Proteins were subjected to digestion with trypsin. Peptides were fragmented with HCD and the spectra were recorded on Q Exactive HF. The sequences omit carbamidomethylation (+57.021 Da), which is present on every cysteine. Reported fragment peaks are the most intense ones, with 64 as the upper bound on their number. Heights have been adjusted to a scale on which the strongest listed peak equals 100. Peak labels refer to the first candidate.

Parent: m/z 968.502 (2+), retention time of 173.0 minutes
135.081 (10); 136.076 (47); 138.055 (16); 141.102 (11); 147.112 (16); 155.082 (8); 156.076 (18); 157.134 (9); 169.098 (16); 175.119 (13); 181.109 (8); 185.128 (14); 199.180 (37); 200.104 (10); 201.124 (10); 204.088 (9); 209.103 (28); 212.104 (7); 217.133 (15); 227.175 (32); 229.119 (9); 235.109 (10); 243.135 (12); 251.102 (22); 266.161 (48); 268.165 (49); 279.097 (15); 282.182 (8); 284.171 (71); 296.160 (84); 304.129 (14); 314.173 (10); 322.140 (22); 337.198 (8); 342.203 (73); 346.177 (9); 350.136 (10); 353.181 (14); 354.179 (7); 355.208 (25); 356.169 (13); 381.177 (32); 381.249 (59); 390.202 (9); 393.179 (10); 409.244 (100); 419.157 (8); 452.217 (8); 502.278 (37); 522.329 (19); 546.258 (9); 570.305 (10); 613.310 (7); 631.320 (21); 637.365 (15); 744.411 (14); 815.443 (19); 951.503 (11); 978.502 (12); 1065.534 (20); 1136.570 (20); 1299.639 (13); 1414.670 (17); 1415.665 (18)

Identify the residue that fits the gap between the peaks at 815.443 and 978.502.
The residue matching the gap of 163.059 is tyrosine (Y), residue mass 163.063.

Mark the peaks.
* 147.112 = y1+ +K
* 284.171 = y2+ +H
* 355.208 = y3+ +A
* 502.278 = y4+ +F
* 631.320 = y5+ +E
* 744.411 = y6+ +L
* 815.443 = y7+ +A
* 978.502 = y8+ +Y
* 1065.534 = y9+ +S
* 1136.570 = y10+ +A
* 1299.639 = y11+ +Y
* 1414.670 = y12+ +D
* 296.160 = b3+ +[Gln->pyro-Glu]-QAI
* 409.244 = b4+ +L
* 522.329 = b5+ +L
* 637.365 = b6+ +D
* 266.161 = y2-H2O+
* 337.198 = y3-H2O+
* 613.310 = y5-H2O+
* 155.082 = a2+
* 268.165 = a3+
* 381.249 = a4+
* 157.134 = internal-AI-CO
* 181.109 = internal-AH-CO
* 185.128 = internal-AI
* 199.180 = internal-IL-CO
* 201.124 = internal-LD-CO
* 209.103 = internal-AH
* 227.175 = internal-IL
* 229.119 = internal-LD
* 235.109 = internal-YA
* 243.135 = internal-LE
* 251.102 = internal-SY
* 279.097 = internal-DY
* 304.129 = internal-YAS-H2O
* 314.173 = internal-ALE
* 322.140 = internal-YAS
* 342.203 = internal-LLD
* 350.136 = internal-DYA
* 356.169 = internal-FAH
* 390.202 = internal-LEF
* 393.179 = internal-ASYA
* 136.076 = Imm-Y
* 1415.665 = y12+ isotope

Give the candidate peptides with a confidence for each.
[Gln->pyro-Glu]-QAILLDYASYALEFAHK, 99%

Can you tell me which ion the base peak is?
At m/z 409.244 the ion is b4+, which denotes the first 4 residues (QAIL), charge 1+.

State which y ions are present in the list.
y1, y2, y3, y4, y5, y6, y7, y8, y9, y10, y11 and y12.